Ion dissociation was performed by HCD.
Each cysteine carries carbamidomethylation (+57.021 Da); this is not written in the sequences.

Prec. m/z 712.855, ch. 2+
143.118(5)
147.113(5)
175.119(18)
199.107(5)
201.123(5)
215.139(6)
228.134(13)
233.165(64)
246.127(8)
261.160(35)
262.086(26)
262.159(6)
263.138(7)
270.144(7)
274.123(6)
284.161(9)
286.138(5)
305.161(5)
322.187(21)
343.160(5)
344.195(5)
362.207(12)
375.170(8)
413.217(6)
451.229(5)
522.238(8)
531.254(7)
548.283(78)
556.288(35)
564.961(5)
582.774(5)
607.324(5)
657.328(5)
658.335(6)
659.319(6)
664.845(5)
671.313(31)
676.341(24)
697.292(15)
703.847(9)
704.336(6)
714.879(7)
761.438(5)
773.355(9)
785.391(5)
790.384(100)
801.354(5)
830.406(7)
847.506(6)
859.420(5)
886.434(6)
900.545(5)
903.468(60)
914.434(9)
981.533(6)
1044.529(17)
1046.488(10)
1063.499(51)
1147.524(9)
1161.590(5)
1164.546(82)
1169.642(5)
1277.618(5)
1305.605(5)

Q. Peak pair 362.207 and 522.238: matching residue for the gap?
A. For a gap of 160.031, the match is cysteine (C) with carbamidomethylation, with residue mass 160.031.

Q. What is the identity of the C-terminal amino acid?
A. R = arginine.

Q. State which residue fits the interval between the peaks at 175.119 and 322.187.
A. Subtraction gives 147.068, which matches the residue mass of phenylalanine (F) (147.068).

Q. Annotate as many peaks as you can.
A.
  175.119 y1 +R
  322.187 y2 +F
  451.229 y3 +Q[+0.9840]
  548.283 y4 +P
  676.341 y5 +Q
  790.384 y6 +N
  903.468 y7 +I
  1063.499 y8 +C
  1164.546 y9 +T
  582.774 y9^2
  1277.618 y10 +L
  261.160 b2 +FL
  362.207 b3 +T
  522.238 b4 +C
  305.161 y2-NH3
  531.254 y4-NH3
  659.319 y5-NH3
  773.355 y6-NH3
  886.434 y7-NH3
  1147.524 y9-NH3
  344.195 b3-H2O
  859.420 b7-H2O
  233.165 a2
  703.847 precursor-H2O^2
  704.336 precursor-NH3^2
  215.139 LT internal
  228.134 IN internal
  246.127 CI-CO internal
  262.086 TC internal
  274.123 CI internal
  375.170 LTC internal

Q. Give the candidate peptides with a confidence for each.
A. FLTCINQPQ[+0.9840]FR (prob. 0.99)